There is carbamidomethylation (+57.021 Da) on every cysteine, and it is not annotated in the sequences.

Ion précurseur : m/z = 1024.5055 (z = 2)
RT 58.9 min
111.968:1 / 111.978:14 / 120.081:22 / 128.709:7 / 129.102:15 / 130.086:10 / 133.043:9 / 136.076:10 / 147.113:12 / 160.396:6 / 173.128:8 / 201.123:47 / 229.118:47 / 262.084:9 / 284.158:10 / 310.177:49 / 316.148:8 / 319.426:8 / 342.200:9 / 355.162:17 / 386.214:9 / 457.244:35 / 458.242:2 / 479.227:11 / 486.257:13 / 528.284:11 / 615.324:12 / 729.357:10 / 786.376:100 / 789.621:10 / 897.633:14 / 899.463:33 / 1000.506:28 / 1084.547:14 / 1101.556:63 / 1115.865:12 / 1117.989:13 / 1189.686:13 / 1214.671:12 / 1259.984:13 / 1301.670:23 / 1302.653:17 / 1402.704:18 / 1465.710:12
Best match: LDLSGCTSLTTIGNSAFYK [0.50]; alternatively IDLSGCTSLTTIGNSAFYK [0.50]
Measured neutral mass: 2046.996 Da
Labelled peaks (best match): 120.08 (imm F); 129.10 (y1-18); 130.09 (y1-17); 133.04 (imm C(cam)); 136.08 (imm Y); 147.11 (y1); 201.12 (a2); 229.12 (b2); 262.08 (CT internal); 310.18 (y2); 316.15 (DLS internal); 342.20 (b3); 457.24 (y3); 486.26 (b5); 528.28 (y4); 615.32 (y5); 729.36 (y6); 786.38 (y7); 899.46 (y8); 1000.51 (y9); 1084.55 (y10-17); 1101.56 (y10); 1301.67 (y12); 1402.70 (y13)

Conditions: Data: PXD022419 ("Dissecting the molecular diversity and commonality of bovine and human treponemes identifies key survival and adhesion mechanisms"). Sample conditions: organism: Treponema pedis; material: cell pellet. Proteins were subjected to digestion with trypsin. Data were collected on Q Exactive.